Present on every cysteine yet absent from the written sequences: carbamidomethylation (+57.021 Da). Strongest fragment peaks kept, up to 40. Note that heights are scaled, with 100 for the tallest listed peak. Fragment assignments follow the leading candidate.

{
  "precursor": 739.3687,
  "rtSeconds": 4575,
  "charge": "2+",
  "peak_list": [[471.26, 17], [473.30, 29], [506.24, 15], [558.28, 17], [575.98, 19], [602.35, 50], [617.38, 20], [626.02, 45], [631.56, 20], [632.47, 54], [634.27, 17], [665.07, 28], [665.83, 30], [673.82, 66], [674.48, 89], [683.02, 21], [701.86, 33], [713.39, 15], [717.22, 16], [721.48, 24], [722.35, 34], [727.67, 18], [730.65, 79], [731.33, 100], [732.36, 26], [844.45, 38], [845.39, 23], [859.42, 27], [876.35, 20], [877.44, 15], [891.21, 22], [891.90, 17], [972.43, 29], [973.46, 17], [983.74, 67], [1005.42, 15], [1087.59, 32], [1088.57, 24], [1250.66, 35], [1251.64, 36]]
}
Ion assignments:
473.30  y4
506.24  b4
602.35  y5
626.02  y10++
634.27  b5
673.82  b11++ or y11-H2O++
683.02  y11++
713.39  y6-H2O
730.65  p-H2O++
731.33  y6
732.36  y6 13C
844.45  y7
845.39  y7 13C
859.42  b7-NH3
876.35  b7
972.43  y8
973.46  y8 13C
1005.42  b8
1087.59  y9
1088.57  y9 13C
1250.66  y10
Suggested sequence: INYDQLEENARL - 99%
Intensity explained: 56% | Bonds covered: 8 of 11 | Protein's organism: Homo sapiens | Measured neutral mass: 1476.723 Da

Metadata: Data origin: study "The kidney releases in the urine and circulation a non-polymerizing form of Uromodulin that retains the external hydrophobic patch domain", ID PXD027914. Sample origin: Homo sapiens. Sample details: method: Orbitrap Fusion Lumos, chymotrypsin digest, CID. Protein cleavage by chymotrypsin. Method used for fragmentation: CID. Fragment m/z values are accurate only to about 0.5.